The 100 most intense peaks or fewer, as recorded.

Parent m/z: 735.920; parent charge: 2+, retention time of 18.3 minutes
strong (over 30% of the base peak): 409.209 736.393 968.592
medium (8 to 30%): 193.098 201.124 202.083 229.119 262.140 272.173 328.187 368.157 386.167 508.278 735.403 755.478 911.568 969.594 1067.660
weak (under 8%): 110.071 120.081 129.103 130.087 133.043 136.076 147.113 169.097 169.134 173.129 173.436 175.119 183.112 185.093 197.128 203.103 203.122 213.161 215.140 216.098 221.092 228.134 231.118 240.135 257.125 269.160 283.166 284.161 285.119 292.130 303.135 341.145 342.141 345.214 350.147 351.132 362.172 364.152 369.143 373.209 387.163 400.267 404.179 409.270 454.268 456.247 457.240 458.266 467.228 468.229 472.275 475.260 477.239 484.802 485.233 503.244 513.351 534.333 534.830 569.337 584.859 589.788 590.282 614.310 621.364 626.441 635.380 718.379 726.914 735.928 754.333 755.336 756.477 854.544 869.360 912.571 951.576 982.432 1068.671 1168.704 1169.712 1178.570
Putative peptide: SNTTVGGVEILKPR
Estimated confidence: 99%
Competing matches: none
Modifications: none
Molecular formula: C63H111N19O21
Intensity explained: 46%
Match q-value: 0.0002
Peak labels:
968.59: y9
969.59: y9 13C
229.12: int. VE
1067.66: y10
386.17: b4-H2O
202.08: b2
272.17: y2
755.48: y6
911.57: y8
201.12: int. TV
485.23: b5-H2O
285.12: b3-H2O
626.44: y5
513.35: y4
400.27: y3
1068.67: y10 13C
303.14: b3
1168.70: y11
185.09: int. TT-H2O
534.33: y10²⁺
912.57: y8 13C
1169.71: y11 13C
854.54: y7
173.13: int. TV-CO
404.18: b4
175.12: y1
203.10: int. TT
635.38: y12²⁺
216.10: int. NT
484.80: y9²⁺
756.48: y6 13C
584.86: y11²⁺
726.91: precursor-H2O²⁺
534.83: y10²⁺ 13C
183.11: int. TV-H2O
503.24: b5

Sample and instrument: Species sampled: Arabidopsis thaliana. Conditions of this sample: strain: T87 cell line; material: cultured cells; genotype: stably expressing 3xFLAG-10xHis-NRPE1 and GFP; extract: anti-FLAG affinity purified Pol V complex; medium: JPL3 medium. Protease for the digest: trypsin. Acquisition: HCD on Q Exactive.